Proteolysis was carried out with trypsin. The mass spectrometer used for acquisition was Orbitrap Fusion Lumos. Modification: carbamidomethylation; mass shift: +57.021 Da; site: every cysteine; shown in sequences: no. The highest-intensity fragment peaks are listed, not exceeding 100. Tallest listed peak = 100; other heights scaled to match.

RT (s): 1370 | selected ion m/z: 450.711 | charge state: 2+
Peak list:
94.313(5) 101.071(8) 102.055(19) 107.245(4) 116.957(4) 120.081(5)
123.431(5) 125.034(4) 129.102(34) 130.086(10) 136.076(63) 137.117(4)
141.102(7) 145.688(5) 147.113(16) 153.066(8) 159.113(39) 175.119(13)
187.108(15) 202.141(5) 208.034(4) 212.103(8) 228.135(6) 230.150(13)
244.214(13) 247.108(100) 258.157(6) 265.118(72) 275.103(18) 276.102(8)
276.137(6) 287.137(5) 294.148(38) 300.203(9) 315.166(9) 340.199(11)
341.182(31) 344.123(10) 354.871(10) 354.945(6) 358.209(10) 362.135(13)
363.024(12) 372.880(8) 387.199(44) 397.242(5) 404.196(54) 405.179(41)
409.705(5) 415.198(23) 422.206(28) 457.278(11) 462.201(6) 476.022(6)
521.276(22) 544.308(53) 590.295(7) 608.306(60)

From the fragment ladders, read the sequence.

Converting the precursor at m/z 450.711 (2+) to neutral mass gives 899.407 Da.

We read the y series from the C-terminus, starting from water plus a proton (19.018):
y1 147.113: +128.095 = K
y2 294.148: +147.035 = M(+15.99)
y3 422.206: +128.058 = Q
y4 521.276: +99.070 = V
y5 608.306: +87.030 = S
Delta (MH+ - last y): 292.11 = a gap that may be E + Y (this step gives no order)

These singly charged ions give only part of the sequence: [292.11 Da]SVQM(+15.99)K.

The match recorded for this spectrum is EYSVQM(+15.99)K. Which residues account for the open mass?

Gap 292.11 -> EY (292.106)
Its calculated mass is 899.406 Da, and the precursor gives 899.407.

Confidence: confident
Annotation: 147.113: y1; 294.148: y2; 422.206: y3; 521.276: y4; 608.306: y5; 129.102: y1-H2O; 130.086: y1-NH3; 230.150: y2-CH4SO; 276.137: y2-H2O; 358.209: y3-CH4SO; 404.196: y3-H2O; 405.179: y3-NH3; 457.278: y4-CH4SO; 544.308: y5-CH4SO; 590.295: y5-H2O; 275.103: b2-H2O; 362.135: b3-H2O; 102.055: a1; 265.118: a2; 315.166: int. SVQ; 462.201: int. SVQM(+15.99); 101.071: imm. Q; 136.076: imm. Y